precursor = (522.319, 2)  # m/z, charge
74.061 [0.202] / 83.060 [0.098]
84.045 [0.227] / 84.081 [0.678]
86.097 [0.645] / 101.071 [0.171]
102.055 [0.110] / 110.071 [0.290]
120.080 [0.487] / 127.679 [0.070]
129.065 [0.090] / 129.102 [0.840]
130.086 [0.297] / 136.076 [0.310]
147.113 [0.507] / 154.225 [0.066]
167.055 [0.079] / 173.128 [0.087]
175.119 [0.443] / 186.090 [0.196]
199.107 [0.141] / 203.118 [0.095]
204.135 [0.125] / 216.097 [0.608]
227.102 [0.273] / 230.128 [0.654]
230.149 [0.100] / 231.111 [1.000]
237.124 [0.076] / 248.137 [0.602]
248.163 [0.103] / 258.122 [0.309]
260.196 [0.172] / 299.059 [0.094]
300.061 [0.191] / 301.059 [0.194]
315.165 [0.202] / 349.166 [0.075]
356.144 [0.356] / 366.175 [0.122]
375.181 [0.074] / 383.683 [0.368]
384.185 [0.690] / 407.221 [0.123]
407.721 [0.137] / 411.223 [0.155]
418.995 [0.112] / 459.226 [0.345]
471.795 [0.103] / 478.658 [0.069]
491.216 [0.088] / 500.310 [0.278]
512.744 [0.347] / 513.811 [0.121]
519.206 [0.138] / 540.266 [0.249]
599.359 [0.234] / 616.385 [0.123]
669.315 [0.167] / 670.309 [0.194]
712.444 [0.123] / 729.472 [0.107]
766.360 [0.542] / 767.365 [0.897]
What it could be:
1. TNVLTALRR (prob. 0.99)
PTMs: none; Formula: C44H82N16O13; Monoisotopic mass: 1042.6247 Da; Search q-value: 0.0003; Source protein: Metabolite permease (BATR1942_12975, A0ABN3ZFZ6); Observed mass: 1042.623 Da
Peak labels:
74.061 [0.202] [a1] / 83.060 [0.098] [?]
84.045 [0.227] [?] / 84.081 [0.678] [?]
86.097 [0.645] [immonium L/I] / 101.071 [0.171] [?]
102.055 [0.110] [?] / 110.071 [0.290] [?]
120.080 [0.487] [?] / 127.679 [0.070] [?]
129.065 [0.090] [?] / 129.102 [0.840] [?]
130.086 [0.297] [?] / 136.076 [0.310] [?]
147.113 [0.507] [?] / 154.225 [0.066] [?]
167.055 [0.079] [?] / 173.128 [0.087] [?]
175.119 [0.443] [y1] / 186.090 [0.196] [?]
199.107 [0.141] [?] / 203.118 [0.095] [?]
204.135 [0.125] [?] / 216.097 [0.608] [b2]
227.102 [0.273] [?] / 230.128 [0.654] [?]
230.149 [0.100] [?] / 231.111 [1.000] [?]
237.124 [0.076] [?] / 248.137 [0.602] [?]
248.163 [0.103] [?] / 258.122 [0.309] [?]
260.196 [0.172] [?] / 299.059 [0.094] [?]
300.061 [0.191] [?] / 301.059 [0.194] [?]
315.165 [0.202] [b3] / 349.166 [0.075] [?]
356.144 [0.356] [?] / 366.175 [0.122] [?]
375.181 [0.074] [?] / 383.683 [0.368] [?]
384.185 [0.690] [?] / 407.221 [0.123] [?]
407.721 [0.137] [?] / 411.223 [0.155] [b4-NH3]
418.995 [0.112] [?] / 459.226 [0.345] [?]
471.795 [0.103] [y8 2+] / 478.658 [0.069] [?]
491.216 [0.088] [?] / 500.310 [0.278] [?]
512.744 [0.347] [?] / 513.811 [0.121] [parent-NH3 2+]
519.206 [0.138] [?] / 540.266 [0.249] [?]
599.359 [0.234] [y5-NH3] / 616.385 [0.123] [y5]
669.315 [0.167] [?] / 670.309 [0.194] [?]
712.444 [0.123] [y6-NH3] / 729.472 [0.107] [y6]
766.360 [0.542] [?] / 767.365 [0.897] [?]

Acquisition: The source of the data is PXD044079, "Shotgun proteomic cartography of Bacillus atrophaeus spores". Material from Bacillus atrophaeus ATCC 9372 was analysed. Sample details: strain: ATCC 9372; material: spores; extract: SDS-PAGE single band, trypsin digest. Enzymatic digestion was performed using trypsin. The data come from Q Exactive HF.